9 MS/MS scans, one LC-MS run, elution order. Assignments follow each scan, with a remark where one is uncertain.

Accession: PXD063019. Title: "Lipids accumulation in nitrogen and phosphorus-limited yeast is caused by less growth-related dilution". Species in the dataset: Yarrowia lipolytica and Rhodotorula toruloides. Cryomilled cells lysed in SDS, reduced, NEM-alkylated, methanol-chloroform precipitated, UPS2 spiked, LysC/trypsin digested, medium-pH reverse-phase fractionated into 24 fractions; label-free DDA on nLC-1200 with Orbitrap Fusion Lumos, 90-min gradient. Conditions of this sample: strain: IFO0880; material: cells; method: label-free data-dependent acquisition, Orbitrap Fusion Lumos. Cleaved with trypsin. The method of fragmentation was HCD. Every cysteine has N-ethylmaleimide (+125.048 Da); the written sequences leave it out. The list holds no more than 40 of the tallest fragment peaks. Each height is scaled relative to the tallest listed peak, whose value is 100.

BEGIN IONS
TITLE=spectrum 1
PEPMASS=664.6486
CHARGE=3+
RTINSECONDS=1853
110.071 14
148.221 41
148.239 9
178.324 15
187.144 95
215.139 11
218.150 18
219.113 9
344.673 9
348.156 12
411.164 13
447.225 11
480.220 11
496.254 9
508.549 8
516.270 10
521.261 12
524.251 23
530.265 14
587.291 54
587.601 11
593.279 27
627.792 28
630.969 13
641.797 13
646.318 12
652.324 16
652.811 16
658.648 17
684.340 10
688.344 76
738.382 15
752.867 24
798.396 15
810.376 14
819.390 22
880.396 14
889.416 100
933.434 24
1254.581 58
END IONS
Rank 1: TIGTDHIPSHNMPQNSSR
ID confidence: 0.90
Mods: none
Molecular formula: C81H130N28O29S
Stretches of unproven order: G3-T4, P8-H10, P13-R18
Matched peaks:
mz,ion
110.071,imm. H
187.144,a2
215.139,b2
344.673,y6(2+)
411.164,GTDH internal
521.261,b10-18(2+)
530.265,b10(2+)
587.291,b11(2+)
593.279,y16(3+)
627.792,y11(2+)
630.969,y17(3+)
652.811,b12(2+)
658.648,precursor-18(3+)
684.340,y12(2+)
688.344,y6
738.382,b7
752.867,y13(2+)
810.376,y14(2+)
819.390,y7
880.396,y16-18(2+)
889.416,y16(2+)
933.434,y8
1254.581,y11

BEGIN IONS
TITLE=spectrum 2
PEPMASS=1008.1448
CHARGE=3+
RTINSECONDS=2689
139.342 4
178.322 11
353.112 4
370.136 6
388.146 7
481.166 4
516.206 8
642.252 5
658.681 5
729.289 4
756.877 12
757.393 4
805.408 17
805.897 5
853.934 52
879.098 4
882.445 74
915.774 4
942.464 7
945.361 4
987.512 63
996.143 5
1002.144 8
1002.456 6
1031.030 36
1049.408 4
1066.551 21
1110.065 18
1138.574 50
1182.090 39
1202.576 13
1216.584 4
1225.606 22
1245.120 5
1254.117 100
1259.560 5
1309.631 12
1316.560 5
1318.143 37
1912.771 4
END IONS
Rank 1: N[Deamidated]GSQQGSSGSASPIGPPPGRPYPSSGPPSASR
ID confidence: 0.90
Mods: deamidation on N1
Molecular formula: C126H196N40O47
Stretches of unproven order: N1-Q4, P13-I14, P18-R20, P21-Y22, P23-R32
Matched peaks:
mz,ion
370.136,b4-18
388.146,b4
516.206,b5
642.252,b7-18
756.877,y15(2+)
805.408,y16(2+)
853.934,y17(2+)
882.445,y18(2+)
942.464,y10
945.361,b11-17
987.512,y20(2+)
1002.144,precursor-18(3+)
1031.030,y21(2+)
1049.408,b12
1066.551,y22(2+)
1110.065,y23(2+)
1138.574,y24(2+)
1182.090,y25(2+)
1202.576,y12
1225.606,y26(2+)
1245.120,y27-18(2+)
1254.117,y27(2+)
1259.560,b14
1309.631,y28-17(2+)
1316.560,b15
1318.143,y28(2+)

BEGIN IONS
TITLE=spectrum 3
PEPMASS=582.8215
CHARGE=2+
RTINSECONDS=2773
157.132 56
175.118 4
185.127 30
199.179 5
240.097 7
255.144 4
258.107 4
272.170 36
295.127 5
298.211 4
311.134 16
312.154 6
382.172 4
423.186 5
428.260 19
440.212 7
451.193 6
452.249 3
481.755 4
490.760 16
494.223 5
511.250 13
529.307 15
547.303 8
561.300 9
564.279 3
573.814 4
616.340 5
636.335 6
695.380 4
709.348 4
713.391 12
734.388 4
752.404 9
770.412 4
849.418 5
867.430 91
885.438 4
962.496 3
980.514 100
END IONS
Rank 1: ALID[Dehydrated]GPSTGVPR
ID confidence: 0.90
Mods: dehydration on D4
Molecular formula: C51H85N15O16
Stretches of unproven order: G9-V10
Matched peaks:
mz,ion
157.132,a2
175.118,y1
185.127,b2
255.144,y2-17
272.170,y2
298.211,b3
428.260,y4
452.249,b5
481.755,y10-18(2+)
490.760,y10(2+)
529.307,y5
547.303,y11(2+)
573.814,precursor-18(2+)
616.340,y6
636.335,b7
695.380,y7-18
713.391,y7
752.404,y8-18
770.412,y8
849.418,y9-18
867.430,y9
962.496,y10-18
980.514,y10

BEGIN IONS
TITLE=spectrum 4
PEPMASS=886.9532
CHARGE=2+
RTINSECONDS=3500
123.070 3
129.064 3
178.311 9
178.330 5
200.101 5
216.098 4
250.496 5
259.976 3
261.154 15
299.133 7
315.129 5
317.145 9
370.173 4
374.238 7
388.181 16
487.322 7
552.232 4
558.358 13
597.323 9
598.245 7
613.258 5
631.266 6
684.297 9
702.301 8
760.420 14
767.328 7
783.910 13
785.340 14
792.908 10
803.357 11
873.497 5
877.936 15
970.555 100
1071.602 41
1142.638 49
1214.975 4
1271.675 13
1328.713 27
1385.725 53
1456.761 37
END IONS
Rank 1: TSQAGGEATPISDALLNK
ID confidence: 0.99
Mods: none
Molecular formula: C74H125N21O29
Stretches of unproven order: T1-S2, S12-D13, N17-K18
Matched peaks:
mz,ion
129.064,AG internal
200.101,QA internal
216.098,SQ internal
261.154,y2
299.133,b3-18
315.129,AGGE internal
317.145,b3
370.173,b4-18
374.238,y3
388.181,b4
487.322,y4
558.358,y5
597.323,PISDAL internal
613.258,b7-18
631.266,b7
684.297,b8-18
702.301,b8
760.420,y7
783.910,y16-18(2+)
785.340,b9-18
792.908,y16(2+)
803.357,b9
873.497,y8
970.555,y9
1071.602,y10
1142.638,y11
1271.675,y12
1328.713,y13
1385.725,y14
1456.761,y15

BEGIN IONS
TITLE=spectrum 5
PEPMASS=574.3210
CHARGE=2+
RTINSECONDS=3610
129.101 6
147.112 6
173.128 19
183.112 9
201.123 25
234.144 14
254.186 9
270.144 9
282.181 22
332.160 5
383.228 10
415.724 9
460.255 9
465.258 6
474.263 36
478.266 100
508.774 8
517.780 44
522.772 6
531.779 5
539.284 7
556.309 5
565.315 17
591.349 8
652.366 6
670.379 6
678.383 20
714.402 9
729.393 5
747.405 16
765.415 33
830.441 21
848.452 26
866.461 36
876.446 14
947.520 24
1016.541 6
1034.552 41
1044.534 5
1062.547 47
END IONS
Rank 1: LSVTS[Dehydrated]SIPFSK
ID confidence: 0.45
Lower-ranked matches: LSVT[Dehydrated]SSIPFSK, probability 0.45
Matched peaks for the leading candidate:
mz,ion
129.101,y1-18
147.112,y1
173.128,a2
183.112,b2-18
201.123,b2
234.144,y2
270.144,VTS[Dehydrated] internal
282.181,b3-18
332.160,PFS internal
383.228,b4-18
415.724,y8-18(2+)
460.255,y4-18
465.258,y9-18(2+)
474.263,y9(2+)
478.266,y4
508.774,y10-18(2+)
517.780,y10(2+)
539.284,b6-18
565.315,precursor-18(2+)
591.349,y5
652.366,b7-18
670.379,b7
678.383,y6
729.393,y7-18
747.405,y7
830.441,y8-18
848.452,y8
947.520,y9
1016.541,y10-18
1034.552,y10

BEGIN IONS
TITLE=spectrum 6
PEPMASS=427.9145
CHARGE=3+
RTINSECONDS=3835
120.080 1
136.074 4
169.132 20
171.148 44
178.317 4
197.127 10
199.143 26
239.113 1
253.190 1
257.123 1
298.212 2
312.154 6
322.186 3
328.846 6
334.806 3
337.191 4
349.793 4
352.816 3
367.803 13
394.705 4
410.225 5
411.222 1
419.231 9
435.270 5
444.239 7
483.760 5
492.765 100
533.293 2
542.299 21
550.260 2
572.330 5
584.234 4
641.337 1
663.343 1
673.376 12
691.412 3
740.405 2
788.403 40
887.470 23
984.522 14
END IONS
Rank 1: VVVPVDTHIRF
ID confidence: 0.99
Mods: none
Molecular formula: C60H96N16O15
Protein: Cytochrome c oxidase subunit 2 (FGENESH: predicted gene_4.2, A0A0K3CCV0)
Stretches of unproven order: R10-F11
Matched peaks:
mz,ion
120.080,imm. F
169.132,VP-28 internal
171.148,a2
197.127,VP internal
199.143,b2
239.113,TH internal
298.212,b3
312.154,PVD internal
322.186,y2
328.846,y8(3+)
337.191,y5(2+)
394.705,y6(2+)
411.222,VPVD internal
435.270,y3
444.239,y7(2+)
483.760,y8-18(2+)
492.765,y8(2+)
533.293,y9-18(2+)
542.299,y9(2+)
550.260,PVDTH internal
572.330,y4
663.343,PVDTHI internal
673.376,y5
788.403,y6
887.470,y7
984.522,y8

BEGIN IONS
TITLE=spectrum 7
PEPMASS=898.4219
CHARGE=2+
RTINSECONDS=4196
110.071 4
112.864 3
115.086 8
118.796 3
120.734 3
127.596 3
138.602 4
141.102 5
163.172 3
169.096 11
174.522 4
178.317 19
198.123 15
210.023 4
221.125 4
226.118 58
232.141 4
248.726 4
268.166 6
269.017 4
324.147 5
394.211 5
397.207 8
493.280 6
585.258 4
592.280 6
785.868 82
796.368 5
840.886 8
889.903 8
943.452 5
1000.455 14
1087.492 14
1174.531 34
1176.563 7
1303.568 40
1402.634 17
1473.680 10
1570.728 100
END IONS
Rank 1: PQPAVESSGGFFSSWGR
ID confidence: 0.99
Mods: none
Molecular formula: C81H114N22O25
Stretches of unproven order: P1-Q2, G10-F12, S13-W15, G16-R17
Matched peaks:
mz,ion
141.102,PA-28 internal
169.096,PA internal
198.123,a2
226.118,b2
232.141,y2
268.166,PAV internal
394.211,b4
397.207,PAVE internal
493.280,b5
592.280,y5
785.868,y15(2+)
796.368,b8
840.886,y16-18(2+)
889.903,precursor-17(2+)
943.452,y8
1000.455,y9
1087.492,y10
1174.531,y11
1303.568,y12
1402.634,y13
1473.680,y14
1570.728,y15

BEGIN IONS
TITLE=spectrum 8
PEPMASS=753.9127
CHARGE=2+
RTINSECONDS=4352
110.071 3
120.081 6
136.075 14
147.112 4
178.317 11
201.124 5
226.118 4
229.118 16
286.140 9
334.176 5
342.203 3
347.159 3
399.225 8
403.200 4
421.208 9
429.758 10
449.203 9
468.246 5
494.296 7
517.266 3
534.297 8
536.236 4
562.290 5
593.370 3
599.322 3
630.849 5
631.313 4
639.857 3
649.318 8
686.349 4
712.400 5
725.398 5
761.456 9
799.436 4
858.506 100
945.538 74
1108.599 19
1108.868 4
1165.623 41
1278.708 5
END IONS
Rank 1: LDLGYSPPAVAYIK
ID confidence: 0.99
Mods: none
Molecular formula: C72H111N15O20
Stretches of unproven order: L1-D2, P8-A9, A11-I13
Matched peaks:
mz,ion
136.075,imm. Y
147.112,y1
201.124,a2
229.118,b2
286.140,DLG internal
334.176,LGY internal
342.203,b3
399.225,b4
421.208,LGYS internal
429.758,y8(2+)
449.203,DLGY internal
494.296,y4
562.290,b5
593.370,y5
599.322,PPAVAY internal
630.849,y12-18(2+)
631.313,b6-18
639.857,y12(2+)
649.318,b6
761.456,y7
858.506,y8
945.538,y9
1108.599,y10
1165.623,y11
1278.708,y12

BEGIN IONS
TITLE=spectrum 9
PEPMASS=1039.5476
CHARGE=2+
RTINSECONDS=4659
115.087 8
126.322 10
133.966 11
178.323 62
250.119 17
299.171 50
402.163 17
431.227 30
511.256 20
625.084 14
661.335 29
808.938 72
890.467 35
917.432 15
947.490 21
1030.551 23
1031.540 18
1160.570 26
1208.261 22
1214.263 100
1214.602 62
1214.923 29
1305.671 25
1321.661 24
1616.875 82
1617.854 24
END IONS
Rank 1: ALNYPTLASVTHSLVNSYK
ID confidence: 0.90
Mods: none
Molecular formula: C94H148N24O29
Stretches of unproven order: A1-N3, P5-L7, A8-V10, H12-V15, N16-K19
Matched peaks:
mz,ion
299.171,b3
511.256,y4
808.938,y15(2+)
890.467,y16(2+)
947.490,y8
1030.551,b10
1305.671,y12
1616.875,y15